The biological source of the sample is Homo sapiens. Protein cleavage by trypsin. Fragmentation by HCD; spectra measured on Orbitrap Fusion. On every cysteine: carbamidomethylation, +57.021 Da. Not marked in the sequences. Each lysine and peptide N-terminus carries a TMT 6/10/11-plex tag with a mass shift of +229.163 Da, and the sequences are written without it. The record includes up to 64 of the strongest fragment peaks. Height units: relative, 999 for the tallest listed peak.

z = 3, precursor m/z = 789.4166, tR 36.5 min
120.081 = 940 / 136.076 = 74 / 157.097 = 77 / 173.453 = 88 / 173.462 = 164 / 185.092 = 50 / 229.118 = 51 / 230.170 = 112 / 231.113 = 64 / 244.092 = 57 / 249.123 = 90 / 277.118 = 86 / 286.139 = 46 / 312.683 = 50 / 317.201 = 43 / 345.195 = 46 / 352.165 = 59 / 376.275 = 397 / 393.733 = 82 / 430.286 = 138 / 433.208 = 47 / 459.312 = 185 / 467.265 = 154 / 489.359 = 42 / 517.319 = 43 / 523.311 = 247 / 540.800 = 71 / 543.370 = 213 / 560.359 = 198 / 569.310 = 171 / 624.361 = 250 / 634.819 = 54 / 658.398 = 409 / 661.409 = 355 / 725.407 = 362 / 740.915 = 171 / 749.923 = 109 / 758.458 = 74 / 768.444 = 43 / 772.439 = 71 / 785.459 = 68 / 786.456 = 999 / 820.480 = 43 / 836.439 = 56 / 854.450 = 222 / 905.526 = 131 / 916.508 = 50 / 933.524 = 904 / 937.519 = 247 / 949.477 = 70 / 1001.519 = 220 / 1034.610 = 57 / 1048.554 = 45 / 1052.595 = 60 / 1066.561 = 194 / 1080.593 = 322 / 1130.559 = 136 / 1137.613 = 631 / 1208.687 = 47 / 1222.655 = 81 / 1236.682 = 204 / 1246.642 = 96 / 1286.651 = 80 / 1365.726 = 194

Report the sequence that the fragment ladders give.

At charge 3+, a precursor m/z of 789.4166 gives a neutral mass of 2365.228 Da.

Series: y; read from: C-terminus; start: water plus a proton (19.018):
y1 376.275: +357.257 = K(+229.16)
y2 523.311: +147.036 = M(+15.99)
y3 624.361: +101.050 = T
y4 725.407: +101.046 = T
y5 854.450: +129.043 = E
y6 1001.519: +147.069 = F
y7 1130.559: +129.040 = E
y? 1286.651: +156.092 = maybe R, or G + V; order not shown
Beyond the last y ion, up to the whole peptide (MH+): 1079.58 = a gap, left open

With a proton (1.007) as the starting point, the b ladder from the N-terminus reads:
b1 317.201: +316.194 = S with the terminal +229.16
b2 430.286: +113.085 = L/I
b3 543.370: +113.084 = L/I
b4 658.398: +115.028 = D
b5 786.456: +128.058 = Q
b6 933.524: +147.068 = F
b7 1080.593: +147.069 = F
b8 1137.613: +57.020 = G
b9 1236.682: +99.069 = V
b10 1365.726: +129.044 = E

The peptide that matches is SLIDQFFGVEFETTM(ox)K, with a calculated mass of 2365.228 Da. The masses do not tell L from I, so that choice is not read from the ladders.

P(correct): 99%
Annotated peaks:
- imm F, 120.081
- internal-GV, 157.097
- internal-ID, 229.118
- cleaved tag, 230.170
- internal-DQ, 244.092
- internal-EF-CO, 249.123
- internal-EF, 277.118
- internal-GVE, 286.139
- y3++, 312.683
- b1+, 317.201
- internal-FFG, 352.165
- y1+, 376.275
- b2+, 430.286
- internal-FGVE, 433.208
- y2-CH4SO+, 459.312
- y2+, 523.311
- b3+, 543.370
- y3-CH4SO+, 560.359
- y3+, 624.361
- y9-H2O++, 634.819
- b4+, 658.398
- y4-CH4SO+, 661.409
- y4+, 725.407
- a5+, 758.458
- b5-H2O+, 768.444
- b5+, 786.456
- y5-H2O+, 836.439
- y5+, 854.450
- a6+, 905.526
- b6+, 933.524
- y6-CH4SO+, 937.519
- y6+, 1001.519
- a7+, 1052.595
- y7-CH4SO+, 1066.561
- b7+, 1080.593
- y7+, 1130.559
- b8+, 1137.613
- a9+, 1208.687
- y9-CH4SO+, 1222.655
- b9+, 1236.682
- y9+, 1286.651
- b10+, 1365.726